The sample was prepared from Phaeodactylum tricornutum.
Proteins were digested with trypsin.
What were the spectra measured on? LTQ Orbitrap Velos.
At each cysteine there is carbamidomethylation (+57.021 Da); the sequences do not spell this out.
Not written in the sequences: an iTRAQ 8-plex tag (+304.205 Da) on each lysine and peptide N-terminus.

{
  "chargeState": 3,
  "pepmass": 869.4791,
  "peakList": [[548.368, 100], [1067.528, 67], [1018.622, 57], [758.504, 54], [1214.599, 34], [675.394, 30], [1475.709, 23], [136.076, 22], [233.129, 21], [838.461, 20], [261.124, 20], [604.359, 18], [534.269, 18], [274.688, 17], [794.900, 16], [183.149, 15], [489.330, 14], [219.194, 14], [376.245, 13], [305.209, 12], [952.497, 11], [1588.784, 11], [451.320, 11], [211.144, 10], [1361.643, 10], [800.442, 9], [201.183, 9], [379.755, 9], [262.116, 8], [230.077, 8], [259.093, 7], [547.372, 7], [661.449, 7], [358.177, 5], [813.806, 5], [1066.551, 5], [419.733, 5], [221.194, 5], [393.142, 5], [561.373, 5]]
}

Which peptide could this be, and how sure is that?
{"ALDAYNDFFNLPYPLPK": 0.99}

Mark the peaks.
136.076 = Y immonium, 183.149 = internal-LP-CO, 211.144 = internal-LP, 230.077 = internal-ND, 233.129 = internal-PY-CO, 261.124 = internal-PY, 262.116 = internal-FN, 274.688 = y2²⁺, 305.209 = cleaved tag, 358.177 = internal-PYP, 376.245 = b1, 379.755 = y4²⁺, 451.320 = y1, 489.330 = b2, 548.368 = y2, 604.359 = b3, 661.449 = y3, 675.394 = b4, 758.504 = y4, 838.461 = b5, 952.497 = b6, 1018.622 = y6, 1067.528 = b7, 1214.599 = b8, 1361.643 = b9, 1475.709 = b10, 1588.784 = b11

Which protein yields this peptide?
Aminopeptidase (PHATRDRAFT_29758, B7G824), residues 259 to 275.

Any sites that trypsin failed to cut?
No, none.